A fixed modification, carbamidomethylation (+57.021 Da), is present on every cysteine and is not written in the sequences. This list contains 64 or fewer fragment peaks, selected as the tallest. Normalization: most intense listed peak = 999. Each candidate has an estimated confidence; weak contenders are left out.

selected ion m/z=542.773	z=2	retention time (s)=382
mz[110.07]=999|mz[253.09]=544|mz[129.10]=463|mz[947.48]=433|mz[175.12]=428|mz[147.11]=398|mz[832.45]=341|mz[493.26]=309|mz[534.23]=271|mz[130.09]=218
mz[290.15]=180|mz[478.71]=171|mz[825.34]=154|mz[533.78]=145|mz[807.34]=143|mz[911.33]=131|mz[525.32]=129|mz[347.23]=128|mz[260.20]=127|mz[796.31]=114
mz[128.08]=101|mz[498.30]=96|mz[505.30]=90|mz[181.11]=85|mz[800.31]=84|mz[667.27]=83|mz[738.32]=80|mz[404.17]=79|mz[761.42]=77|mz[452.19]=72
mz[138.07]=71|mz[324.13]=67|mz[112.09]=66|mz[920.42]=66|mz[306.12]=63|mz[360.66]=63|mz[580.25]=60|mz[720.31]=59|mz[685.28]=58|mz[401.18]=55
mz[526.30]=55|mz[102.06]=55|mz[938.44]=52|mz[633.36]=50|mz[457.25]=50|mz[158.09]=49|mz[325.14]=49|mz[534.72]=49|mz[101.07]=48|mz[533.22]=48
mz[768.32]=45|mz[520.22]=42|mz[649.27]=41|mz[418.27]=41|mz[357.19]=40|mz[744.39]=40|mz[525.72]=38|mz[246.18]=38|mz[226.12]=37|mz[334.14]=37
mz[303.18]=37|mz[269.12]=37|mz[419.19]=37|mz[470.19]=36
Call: HDAQQSASLK
Confidence: 99%
PTMs: none
Matched intensity: 61%
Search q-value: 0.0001
From protein: Small RNA 2'-O-methyltransferase (AXG93_4101s1020, A0A176VDP7)
Protein positions: 538-547
Labelled peaks: 101.07 is imm(Q), 110.07 is imm(H), 129.10 is y1-H2O, 130.09 is y1-NH3, 147.11 is y1, 253.09 is b2, 260.20 is y2, 306.12 is b3-H2O, 324.13 is b3, 325.14 is b6-H2O^2, 334.14 is b6^2, 347.23 is y3, 360.66 is b7-H2O^2, 404.17 is b8-H2O^2, 418.27 is y4, 452.19 is b4, 505.30 is y5, 580.25 is b5, 633.36 is y6, 649.27 is b6-H2O, 667.27 is b6, 720.31 is b7-H2O, 738.32 is b7, 744.39 is y7-NH3, 761.42 is y7, 807.34 is b8-H2O, 825.34 is b8, 832.45 is y8, 920.42 is b9-H2O, 947.48 is y9

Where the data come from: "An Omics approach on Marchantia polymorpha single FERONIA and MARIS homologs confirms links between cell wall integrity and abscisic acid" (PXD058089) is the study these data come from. Taxon: Marchantia polymorpha. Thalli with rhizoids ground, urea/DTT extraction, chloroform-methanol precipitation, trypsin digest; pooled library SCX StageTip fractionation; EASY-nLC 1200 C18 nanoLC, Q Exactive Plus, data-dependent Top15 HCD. Sample details: run type: fraction series; material: thallus with rhizoids; pooled conditions: Tak-1, Tak-2, Mpfer-1, Mpmri-1; extract: strong cation exchange fractionation; fraction: SCX fraction 7. The proteins were cleaved with trypsin. Acquired on Q Exactive Plus with HCD.